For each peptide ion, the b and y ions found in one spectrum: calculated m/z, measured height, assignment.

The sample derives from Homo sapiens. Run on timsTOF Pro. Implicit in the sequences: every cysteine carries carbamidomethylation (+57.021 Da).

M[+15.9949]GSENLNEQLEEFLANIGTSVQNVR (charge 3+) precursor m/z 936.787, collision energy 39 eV
388.230 55 y(3)
402.222 60 y(7)++
535.182 31 b(5)
579.815 71 y(11)++
615.357 30 y(5)
648.266 61 b(6)
702.389 45 y(6)
709.891 59 y(13)++
762.309 57 b(7)
803.437 23 y(7)
860.458 100 y(8)
891.351 29 b(8)
973.543 69 y(9)
1019.410 79 b(9)
1087.585 45 y(10)
1132.494 42 b(10)
1158.623 27 y(11)
1390.579 40 b(12)

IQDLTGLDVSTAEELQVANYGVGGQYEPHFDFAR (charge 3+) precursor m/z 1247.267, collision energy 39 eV
357.177 75 b(3)
393.224 59 y(3)
470.261 100 b(4)
571.309 43 b(5)
741.414 18 b(7)
790.368 74 y(14)++
856.441 9 b(8)
871.900 54 y(15)++
889.432 77 y(7)
955.509 34 b(9)
964.440 61 y(17)++
1013.974 34 y(18)++
1042.542 81 b(10)

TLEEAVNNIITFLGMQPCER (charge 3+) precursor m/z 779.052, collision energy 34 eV
215.139 100 b(2)
281.126 99 y(4)++
544.261 69 b(5)
561.245 66 y(4)
643.330 38 b(6)
689.304 38 y(5)
820.344 28 y(6)
871.416 31 b(8)
877.365 29 y(7)
990.450 31 y(8)
1097.584 44 b(10)

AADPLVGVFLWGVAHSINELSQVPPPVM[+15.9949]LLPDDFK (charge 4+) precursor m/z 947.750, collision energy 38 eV
258.108 18 b(3)
294.181 4 y(2)
355.161 22 b(4)
409.208 11 y(3)
468.245 20 b(5)
497.749 15 y(8)++
567.314 29 b(6)
595.810 17 y(10)++
621.288 22 y(5)
624.335 19 b(7)
644.336 12 y(11)++
692.863 100 y(12)++
723.404 14 b(8)
734.372 12 y(6)
742.397 18 y(13)++
847.456 15 y(7)
867.472 10 b(17)++
870.472 1 b(9)
906.484 20 y(16)++
924.494 12 b(18)++
983.556 13 b(10)
989.015 14 b(19)++
994.491 13 y(8)
1045.557 10 b(20)++
1084.569 16 y(19)++
1089.073 8 b(21)++
1153.102 9 b(22)++
1190.613 11 y(10)
1202.637 12 b(23)++
1226.657 6 b(12)
1287.665 2 y(11)
1384.718 16 y(12)

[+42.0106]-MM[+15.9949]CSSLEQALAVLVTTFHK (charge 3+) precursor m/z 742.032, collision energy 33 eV
317.171 100 y(5)++
321.094 64 b(2)
423.248 80 y(7)++
431.240 94 y(3)
532.288 89 y(4)
633.336 50 y(5)
728.912 88 y(13)++
732.404 75 y(6)
828.970 86 y(15)++
845.488 36 y(7)
944.556 23 y(8)
1015.594 69 y(9)

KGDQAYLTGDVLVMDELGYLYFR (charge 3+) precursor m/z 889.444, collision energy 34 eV
485.251 48 y(3)
574.783 100 b(11)++
598.335 28 y(4)
631.325 44 b(12)++
663.310 19 b(6)
680.859 62 b(13)++
761.398 53 y(5)
776.394 21 b(7)
803.893 46 b(15)++
818.420 39 y(6)
868.414 31 b(16)++
877.441 38 b(8)
924.956 43 b(17)++
1034.998 33 b(19)++
1049.490 26 b(10)
1060.546 30 y(8)
1091.540 34 b(20)++
1175.573 10 y(9)
1183.590 33 y(20)++
1261.642 21 b(12)
1306.614 12 y(10)

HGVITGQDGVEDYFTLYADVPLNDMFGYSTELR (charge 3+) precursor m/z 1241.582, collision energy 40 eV
605.325 43 y(5)
825.410 31 y(7)
914.433 95 y(16)++
948.444 100 b(17)++
1041.476 43 b(19)++
1091.010 63 b(20)++
1253.100 38 b(23)++
1542.726 39 y(13)

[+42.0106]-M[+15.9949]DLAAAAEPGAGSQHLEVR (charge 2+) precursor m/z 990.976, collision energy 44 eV
274.187 56 y(2)
305.080 49 b(2)
418.164 61 b(3)
489.201 100 b(4)
516.314 29 y(4)
560.238 94 b(5)
631.276 69 b(6)
702.313 49 b(7)
781.432 40 y(6)
831.355 51 b(8)
925.485 33 y(8)
996.522 18 y(9)
1150.596 60 y(11)
1279.639 26 y(12)
1350.676 45 y(13)
1563.787 5 y(16)

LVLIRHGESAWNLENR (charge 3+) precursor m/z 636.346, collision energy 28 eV
213.160 49 b(2)
289.162 54 y(2)
326.244 25 b(3)
418.204 65 y(3)
451.728 43 y(7)++
459.780 37 b(8)++
495.244 29 y(8)++
503.296 100 b(9)++
531.289 49 y(4)
538.814 46 b(10)++
595.429 33 b(5)
631.854 49 b(11)++
645.331 88 y(5)
656.805 21 y(11)++
688.875 53 b(12)++
732.488 48 b(6)
734.856 80 y(12)++
745.417 33 b(13)++
791.398 41 y(13)++
809.939 41 b(14)++
831.411 54 y(6)
847.940 68 y(14)++
897.474 51 y(15)++
902.448 34 y(7)
918.552 16 b(8)
989.480 25 y(8)
1005.584 60 b(9)
1076.621 39 b(10)
1118.522 14 y(9)
1175.544 9 y(10)

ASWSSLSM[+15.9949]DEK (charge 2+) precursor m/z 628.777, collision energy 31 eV
276.155 24 y(2)
345.156 44 b(3)
391.182 40 y(3)
432.188 51 b(4)
519.220 58 b(5)
538.218 42 y(4)
625.250 32 y(5)
738.334 100 y(6)
825.366 50 y(7)
912.398 68 y(8)
981.398 35 b(9)
1098.477 10 y(9)
1185.509 22 y(10)

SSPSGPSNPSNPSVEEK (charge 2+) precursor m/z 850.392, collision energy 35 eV
359.156 81 b(4)
405.198 100 y(3)
416.178 89 b(5)
600.262 46 b(7)
688.351 62 y(6)
714.305 64 b(8)
802.394 67 y(7)
811.358 42 b(9)
898.390 54 b(10)
986.479 86 y(9)
1012.433 89 b(11)
1284.607 27 y(12)